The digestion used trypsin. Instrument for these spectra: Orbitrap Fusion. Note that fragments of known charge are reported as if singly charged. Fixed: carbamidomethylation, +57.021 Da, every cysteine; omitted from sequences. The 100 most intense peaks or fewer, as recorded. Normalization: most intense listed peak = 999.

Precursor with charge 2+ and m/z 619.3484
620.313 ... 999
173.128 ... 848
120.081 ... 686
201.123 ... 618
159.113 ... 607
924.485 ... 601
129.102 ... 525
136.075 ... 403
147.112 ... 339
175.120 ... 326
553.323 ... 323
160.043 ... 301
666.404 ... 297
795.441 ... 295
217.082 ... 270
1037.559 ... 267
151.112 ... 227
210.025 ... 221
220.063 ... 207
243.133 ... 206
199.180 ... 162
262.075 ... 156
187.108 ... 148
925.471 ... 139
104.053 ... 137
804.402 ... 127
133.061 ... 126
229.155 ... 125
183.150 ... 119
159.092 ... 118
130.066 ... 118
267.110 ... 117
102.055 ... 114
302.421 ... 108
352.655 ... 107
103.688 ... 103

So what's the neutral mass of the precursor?
1236.682 Da, from (m/z − 1.00728) × 2.

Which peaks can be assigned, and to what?
y1 +R at 175.12; y5 at 553.32; y6 +I at 666.40; y7 +E at 795.44; y8 +E at 924.49; y9 +I at 1037.56; b2 +SL at 201.12; a2 at 173.13; imm(E) at 102.06

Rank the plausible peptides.
SLIEEIGHALR
Estimated confidence: 0.99

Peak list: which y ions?
y1, y5, y6, y7, y8 and y9.